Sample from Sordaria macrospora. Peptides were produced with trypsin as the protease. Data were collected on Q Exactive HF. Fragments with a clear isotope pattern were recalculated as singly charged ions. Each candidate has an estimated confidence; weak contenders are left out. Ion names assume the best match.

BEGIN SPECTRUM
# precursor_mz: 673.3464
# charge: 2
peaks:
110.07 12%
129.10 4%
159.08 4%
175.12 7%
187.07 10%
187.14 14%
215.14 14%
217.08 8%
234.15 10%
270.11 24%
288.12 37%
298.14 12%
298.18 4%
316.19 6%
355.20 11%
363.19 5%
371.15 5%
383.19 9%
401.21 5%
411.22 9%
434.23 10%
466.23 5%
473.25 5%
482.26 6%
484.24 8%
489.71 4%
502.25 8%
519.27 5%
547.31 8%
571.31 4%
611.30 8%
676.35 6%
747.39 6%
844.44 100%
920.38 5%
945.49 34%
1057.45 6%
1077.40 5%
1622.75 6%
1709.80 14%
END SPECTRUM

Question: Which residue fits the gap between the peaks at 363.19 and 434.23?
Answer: The residue matching the gap of 71.04 is alanine (A), residue mass 71.04.

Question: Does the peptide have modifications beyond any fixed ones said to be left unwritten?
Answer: Modifications to report: none.

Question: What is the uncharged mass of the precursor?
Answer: That works out to 1344.678 Da: (m/z − 1.00728) × 2.

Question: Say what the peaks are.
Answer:
234.15 y2
363.19 y3
434.23 y4
547.31 y5
676.35 y6
747.39 y7
844.44 y8
945.49 y9
473.25 y9(2+)
187.07 b2
288.12 b3
401.21 b4
502.25 b5
129.10 y1-H2O
571.31 y11-H2O(2+)
270.11 b3-H2O
383.19 b4-H2O
484.24 b5-H2O
159.08 a2
187.14 int(TL-CO)
215.14 int(TL)
217.08 int(DT)
298.14 int(PAE)
298.18 int(TLT-H2O)
316.19 int(TLT)
411.22 int(PAEL)
482.26 int(PAELA)
611.30 int(PAELAE)

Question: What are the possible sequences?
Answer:
  ADTLTPAELAESK - secure

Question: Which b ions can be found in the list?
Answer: b2, b3, b4 and b5.

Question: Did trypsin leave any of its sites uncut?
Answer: No.

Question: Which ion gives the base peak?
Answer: The peak at m/z 844.44 comes from y8, that is, the last 8 residues (PAELAESK), charge 1+.